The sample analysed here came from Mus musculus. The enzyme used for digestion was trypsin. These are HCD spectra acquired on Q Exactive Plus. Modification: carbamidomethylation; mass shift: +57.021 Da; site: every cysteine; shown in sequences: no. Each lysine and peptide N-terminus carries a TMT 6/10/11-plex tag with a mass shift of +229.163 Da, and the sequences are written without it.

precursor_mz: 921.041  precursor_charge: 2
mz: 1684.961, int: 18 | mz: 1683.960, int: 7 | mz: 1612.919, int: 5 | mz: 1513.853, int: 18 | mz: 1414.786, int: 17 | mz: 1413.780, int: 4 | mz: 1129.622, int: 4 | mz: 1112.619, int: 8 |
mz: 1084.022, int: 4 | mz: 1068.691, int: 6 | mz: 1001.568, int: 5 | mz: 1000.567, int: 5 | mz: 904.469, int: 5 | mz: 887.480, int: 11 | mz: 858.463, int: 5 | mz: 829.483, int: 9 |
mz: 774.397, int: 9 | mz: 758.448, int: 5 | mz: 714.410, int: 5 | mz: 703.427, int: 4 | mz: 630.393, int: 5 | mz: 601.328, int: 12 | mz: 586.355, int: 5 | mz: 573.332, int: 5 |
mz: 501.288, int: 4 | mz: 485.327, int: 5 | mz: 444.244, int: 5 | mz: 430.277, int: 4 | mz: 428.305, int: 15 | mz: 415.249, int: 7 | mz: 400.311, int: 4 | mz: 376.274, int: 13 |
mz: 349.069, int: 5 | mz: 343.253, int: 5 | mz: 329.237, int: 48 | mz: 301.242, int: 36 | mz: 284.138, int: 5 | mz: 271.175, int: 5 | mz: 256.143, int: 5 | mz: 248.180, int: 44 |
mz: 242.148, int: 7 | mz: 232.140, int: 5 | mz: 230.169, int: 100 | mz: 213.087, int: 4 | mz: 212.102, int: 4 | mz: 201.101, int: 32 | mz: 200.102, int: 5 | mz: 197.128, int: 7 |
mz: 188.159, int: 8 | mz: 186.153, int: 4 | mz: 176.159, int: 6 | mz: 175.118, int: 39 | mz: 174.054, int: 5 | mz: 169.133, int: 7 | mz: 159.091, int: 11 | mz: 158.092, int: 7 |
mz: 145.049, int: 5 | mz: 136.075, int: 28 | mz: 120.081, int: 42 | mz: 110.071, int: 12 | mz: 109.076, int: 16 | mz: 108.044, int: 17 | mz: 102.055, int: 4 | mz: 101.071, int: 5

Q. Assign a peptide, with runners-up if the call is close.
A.
  VVGCELIQAAGILLR | firm

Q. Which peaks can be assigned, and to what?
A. 175.118 y1, 1413.780 y13, 329.237 b1, 428.305 b2, 485.327 b3, 774.397 b5, 887.480 b6, 1000.567 b7, 158.092 y1-NH3, 271.175 y2-NH3, 301.242 a1, 400.311 a2, 200.102 internal AAG, 242.148 internal AGI, 101.071 imm Q, 102.055 imm E, 230.169 whole tag, 1001.568 b7 isotope

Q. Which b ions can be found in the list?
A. b1, b2, b3, b5, b6 and b7.